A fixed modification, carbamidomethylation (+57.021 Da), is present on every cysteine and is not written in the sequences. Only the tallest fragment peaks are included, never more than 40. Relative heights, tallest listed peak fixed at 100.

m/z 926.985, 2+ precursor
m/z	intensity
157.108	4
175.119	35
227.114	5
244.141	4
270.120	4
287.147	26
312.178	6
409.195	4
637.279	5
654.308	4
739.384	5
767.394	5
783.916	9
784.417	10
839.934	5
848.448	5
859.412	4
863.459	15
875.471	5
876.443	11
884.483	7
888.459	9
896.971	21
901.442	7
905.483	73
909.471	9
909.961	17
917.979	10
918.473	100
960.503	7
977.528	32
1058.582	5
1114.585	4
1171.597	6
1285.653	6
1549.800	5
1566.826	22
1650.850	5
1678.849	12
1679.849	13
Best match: [+43.0058]-SRPLANGHPILNNNHR [secure]
Modifications: carbamylation on the N-terminus | Matched intensity: 66% | Bond coverage: 8 of 15 | Precursor neutral mass: 1851.955 Da | Residues the ladder does not order: S1-R2, P3-A5, N6-G7, P9-I10
Peak identities:
precursor-NH3++: 918.473
y1: 175.119
y8: 977.528
b2: 287.147
y14: 1566.826
b15 isotope: 1679.849
b15: 1678.849
b8: 876.443
y14++ isotope: 784.417
precursor-H2O++: 917.979
y14++: 783.916
y8-NH3: 960.503
y11: 1285.653
y2: 312.178
y6: 767.394
a8: 848.448
y14-NH3: 1549.800
y5-NH3: 637.279
a15: 1650.850
b7: 739.384
b15++: 839.934
b8-NH3: 859.412
y9: 1114.585
y3-NH3: 409.195
y1-H2O: 157.108
y5: 654.308
b2-NH3: 270.120

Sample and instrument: Source species: Homo sapiens. Recorded for this sample: clinical group: histologically normal; time: adult; material: natural killer cells; extract: basic reversed-phase peptide fractionation; method: basic reversed-phase fractionation, LTQ Orbitrap Elite; fraction: 09. The digest was prepared with trypsin. Fragmentation technique: HCD.